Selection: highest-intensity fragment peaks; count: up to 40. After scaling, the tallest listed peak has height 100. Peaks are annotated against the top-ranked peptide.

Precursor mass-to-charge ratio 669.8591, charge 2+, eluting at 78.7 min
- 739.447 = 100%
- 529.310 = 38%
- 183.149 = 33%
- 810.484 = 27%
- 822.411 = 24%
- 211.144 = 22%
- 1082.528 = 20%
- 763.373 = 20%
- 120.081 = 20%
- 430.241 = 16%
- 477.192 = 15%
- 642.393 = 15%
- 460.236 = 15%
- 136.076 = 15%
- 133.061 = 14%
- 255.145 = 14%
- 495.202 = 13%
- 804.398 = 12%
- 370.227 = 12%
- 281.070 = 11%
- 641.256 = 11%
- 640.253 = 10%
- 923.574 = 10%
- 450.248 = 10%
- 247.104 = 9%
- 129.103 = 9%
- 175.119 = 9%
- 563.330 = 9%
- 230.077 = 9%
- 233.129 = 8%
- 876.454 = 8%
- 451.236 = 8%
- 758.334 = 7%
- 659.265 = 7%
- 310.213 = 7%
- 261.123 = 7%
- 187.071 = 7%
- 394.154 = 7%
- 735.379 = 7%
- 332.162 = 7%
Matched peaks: {"y6": 763.373, "imm. F": 120.081, "imm. Y": 136.076, "y1": 175.119, "y7": 876.454, "b3-18": 332.162}
ID: YSVILPTFNER
Estimated probability: 0.90
Other contenders: none
Chemical formula: C62H95N15O18
Calculated mass: 1337.6980 Da
Error: +4.3 ppm
Share of listed intensity explained: 13%
Backbone bonds with an ion: 3 of 10
Measured neutral mass: 1337.704 Da
Order taken from the database: Y1-I4, P6-E10

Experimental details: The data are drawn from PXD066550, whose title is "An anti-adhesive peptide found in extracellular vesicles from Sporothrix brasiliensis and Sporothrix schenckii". Material from Sporothrix sp. was analysed. The protease here was trypsin. Acquisition details: instrument Orbitrap Exploris 480, fragmentation HCD.